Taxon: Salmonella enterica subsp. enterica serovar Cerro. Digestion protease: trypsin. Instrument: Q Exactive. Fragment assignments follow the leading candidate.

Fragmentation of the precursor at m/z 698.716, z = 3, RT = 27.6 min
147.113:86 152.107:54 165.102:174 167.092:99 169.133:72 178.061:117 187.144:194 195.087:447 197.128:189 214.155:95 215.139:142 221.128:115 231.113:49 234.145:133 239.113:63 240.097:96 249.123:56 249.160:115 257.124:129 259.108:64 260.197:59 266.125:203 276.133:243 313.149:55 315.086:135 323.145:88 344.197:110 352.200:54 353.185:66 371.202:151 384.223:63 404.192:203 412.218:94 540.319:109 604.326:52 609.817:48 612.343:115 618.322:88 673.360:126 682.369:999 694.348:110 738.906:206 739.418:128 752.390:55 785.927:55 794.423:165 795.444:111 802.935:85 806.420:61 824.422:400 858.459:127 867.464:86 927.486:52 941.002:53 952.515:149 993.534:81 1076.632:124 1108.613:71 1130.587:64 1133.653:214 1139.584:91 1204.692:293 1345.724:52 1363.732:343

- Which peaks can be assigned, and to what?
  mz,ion
147.113,y1
234.145,y2
371.202,y3
612.343,y5
824.422,y7
952.515,y8
1108.613,y10
1363.732,y13
682.369,y13^2
738.906,y14^2
802.935,y15^2
215.139,b2
618.322,b5
806.420,y7-18
1345.724,y13-18
673.360,y13-18^2
794.423,y15-17^2
858.459,y16-17^2
197.128,b2-18
344.197,b3-18
867.464,b8-18
187.144,a2
221.128,internal-TF-28
231.113,internal-TF-18
249.123,internal-TF
257.124,internal-QQ
276.133,internal-FQ
313.149,internal-PGTG
404.192,internal-FQQ
412.218,internal-PGTGV

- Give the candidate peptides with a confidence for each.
  LTFQQLPGTGVKPDQLHSK
ID confidence: 99%